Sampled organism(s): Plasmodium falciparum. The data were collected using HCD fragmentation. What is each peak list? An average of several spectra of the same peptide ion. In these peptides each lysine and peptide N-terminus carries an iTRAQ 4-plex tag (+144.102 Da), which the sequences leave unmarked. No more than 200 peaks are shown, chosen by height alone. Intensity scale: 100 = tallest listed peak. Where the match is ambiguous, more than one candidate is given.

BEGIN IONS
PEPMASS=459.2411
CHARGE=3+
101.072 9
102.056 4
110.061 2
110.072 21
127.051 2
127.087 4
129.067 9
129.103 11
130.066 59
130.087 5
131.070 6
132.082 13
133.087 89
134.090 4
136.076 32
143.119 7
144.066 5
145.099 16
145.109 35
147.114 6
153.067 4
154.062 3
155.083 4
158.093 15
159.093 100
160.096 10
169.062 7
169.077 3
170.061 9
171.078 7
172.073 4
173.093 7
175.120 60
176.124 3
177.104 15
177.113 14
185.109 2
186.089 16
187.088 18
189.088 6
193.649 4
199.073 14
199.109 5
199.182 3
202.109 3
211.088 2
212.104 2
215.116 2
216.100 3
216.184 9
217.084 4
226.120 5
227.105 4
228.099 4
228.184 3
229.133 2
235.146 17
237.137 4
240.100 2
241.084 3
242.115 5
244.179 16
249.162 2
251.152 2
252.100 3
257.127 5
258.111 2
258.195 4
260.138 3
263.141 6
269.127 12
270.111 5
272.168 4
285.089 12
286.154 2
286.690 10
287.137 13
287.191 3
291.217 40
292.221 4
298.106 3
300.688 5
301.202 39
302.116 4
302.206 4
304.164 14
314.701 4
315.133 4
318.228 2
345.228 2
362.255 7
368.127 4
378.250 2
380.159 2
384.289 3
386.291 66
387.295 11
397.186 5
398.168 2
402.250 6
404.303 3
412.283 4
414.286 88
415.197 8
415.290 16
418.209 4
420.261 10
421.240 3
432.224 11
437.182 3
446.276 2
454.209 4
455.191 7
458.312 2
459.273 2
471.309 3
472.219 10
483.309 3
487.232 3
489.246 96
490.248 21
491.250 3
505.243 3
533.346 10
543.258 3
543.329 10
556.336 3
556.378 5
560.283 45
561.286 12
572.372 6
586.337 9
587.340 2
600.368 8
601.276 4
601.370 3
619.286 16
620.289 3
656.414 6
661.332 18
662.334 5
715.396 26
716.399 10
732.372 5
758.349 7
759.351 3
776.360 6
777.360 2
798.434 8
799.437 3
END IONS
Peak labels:
| m/z | ion |
|---|---|
| 175.12 | y1 |
| 304.16 | y2 |
| 432.22 | y3 |
| 489.25 | y4 |
| 560.28 | y5 |
| 661.33 | y6 |
| 776.36 | y7 |
| 244.18 | b1 |
| 301.20 | b2 |
| 414.29 | b3 |
| 600.37 | b4 |
| 715.40 | b5 |
| 158.09 | y1-17 |
| 286.15 | y2-18 |
| 287.14 | y2-17 |
| 415.20 | y3-17 |
| 472.22 | y4-17 |
| 543.26 | y5-17 |
| 758.35 | y7-18 |
| 798.43 | b6-18 |
| 216.18 | a1 |
| 386.29 | a3 |
| 572.37 | a4 |
| 129.07 | internal AG |
| 145.10 | internal TA-28 |
| 155.08 | internal TA-18 |
| 173.09 | internal TA |
| 186.09 | internal GQ |
| 189.09 | internal DT-28 |
| 199.07 | internal DT-18 |
| 217.08 | internal DT |
| 240.10 | internal QE-18 |
| 257.13 | internal AGQ |
| 258.11 | internal QE |
| 302.12 | internal WD |
| 315.13 | internal GQE |
| 101.07 | immonium Q |
| 102.06 | immonium E |
| 159.09 | immonium W |
| 145.11 | intact tag |
| 160.10 | immonium W isotope |
| 176.12 | y1 isotope |
| 302.21 | b2 isotope |
| 387.30 | a3 isotope |
| 415.29 | b3 isotope |
| 490.25 | y4 isotope |
| 491.25 | y4 2nd isotope |
| 561.29 | y5 isotope |
| 601.37 | b4 isotope |
| 662.33 | y6 isotope |
| 716.40 | b5 isotope |
| 759.35 | y7-18 isotope |
| 777.36 | y7 isotope |
| 799.44 | b6-18 isotope |
Putative peptide: VGIWDTAGQER (confidence 99%)
Mods: only the fixed ones
Calculated monoisotopic mass: 1374.7014 Da
Explained intensity: 56%
Bond coverage: 10 of 10
Stretches of unproven order: none